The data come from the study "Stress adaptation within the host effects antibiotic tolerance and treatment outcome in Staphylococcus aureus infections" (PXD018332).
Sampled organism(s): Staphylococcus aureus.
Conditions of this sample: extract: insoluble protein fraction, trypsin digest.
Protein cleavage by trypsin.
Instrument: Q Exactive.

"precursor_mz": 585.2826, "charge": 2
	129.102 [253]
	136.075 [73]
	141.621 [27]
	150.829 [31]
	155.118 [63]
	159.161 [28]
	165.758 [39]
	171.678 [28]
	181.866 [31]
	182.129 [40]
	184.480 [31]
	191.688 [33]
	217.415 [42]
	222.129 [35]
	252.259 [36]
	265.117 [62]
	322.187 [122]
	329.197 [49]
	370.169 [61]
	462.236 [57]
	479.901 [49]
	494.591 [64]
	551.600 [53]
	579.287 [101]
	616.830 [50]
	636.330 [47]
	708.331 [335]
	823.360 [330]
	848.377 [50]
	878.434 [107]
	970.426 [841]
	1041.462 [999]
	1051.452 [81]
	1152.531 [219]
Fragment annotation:
- 322.19: y2
- 579.29: y4
- 708.33: y5
- 823.36: y6
- 970.43: y7
- 1041.46: y8
- 462.24: b4
- 848.38: b7
- 182.13: b2-H2O
- 329.20: b3-H2O
Ranked matches:
- KAFDEQEFR | 0.99
Chemical formula: C52H76N14O17
Precursor mass error: -0.5 ppm
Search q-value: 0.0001
From protein: Uncharacterized protein SAV1226 (SAV1226, Q99UP2)
Protein positions: 252-260
Residues whose order the peaks leave open: Q6-E7, F8-R9